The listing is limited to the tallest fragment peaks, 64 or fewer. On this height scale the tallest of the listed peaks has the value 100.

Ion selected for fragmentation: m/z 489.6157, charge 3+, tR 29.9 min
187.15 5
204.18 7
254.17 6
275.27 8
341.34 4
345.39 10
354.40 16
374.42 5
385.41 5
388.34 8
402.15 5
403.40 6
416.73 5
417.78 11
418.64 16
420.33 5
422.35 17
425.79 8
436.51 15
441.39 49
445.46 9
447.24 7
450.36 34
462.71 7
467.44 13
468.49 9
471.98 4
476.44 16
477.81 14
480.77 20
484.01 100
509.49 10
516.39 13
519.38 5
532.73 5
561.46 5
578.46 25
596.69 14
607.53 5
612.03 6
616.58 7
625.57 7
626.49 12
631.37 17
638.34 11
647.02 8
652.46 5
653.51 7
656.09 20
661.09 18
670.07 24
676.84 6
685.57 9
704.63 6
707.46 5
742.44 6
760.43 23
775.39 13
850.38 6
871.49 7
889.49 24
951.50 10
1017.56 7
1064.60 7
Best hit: RPPVKEEDLKGAK, very strong
Molecular formula: C64H111N19O20
Theoretical neutral mass: 1465.8253 Da
Matched intensity: 66%
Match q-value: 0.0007
Protein's organism: Pogona vitticeps
Interpreted peaks:
b2: 254.17
y3: 275.27
b6-H2O++: 345.39
b6++: 354.40
y4: 403.40
b7++: 418.64
a4: 422.35
b12+++: 441.39
y8++: 445.46
b4: 450.36
b8-H2O++: 467.44
b8++: 476.44
p-H2O+++: 484.01
y9++: 509.49
y5: 516.39
b9++: 532.73
b5-NH3: 561.46
b5: 578.46
b10++: 596.69
y11++: 607.53
b11++: 625.57
y6: 631.37
y12++: 656.09
b12++: 661.09
b6: 707.46
y7-H2O: 742.44
y7: 760.43
y8-H2O: 871.49
y8: 889.49
b8: 951.50
y9: 1017.56
b9: 1064.60

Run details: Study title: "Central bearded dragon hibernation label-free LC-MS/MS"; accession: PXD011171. The sample derives from Pogona vitticeps. Digestion protease: trypsin. Data acquired on Orbitrap Fusion Lumos. Fragment masses are of low resolution, good to about 0.5 m/z.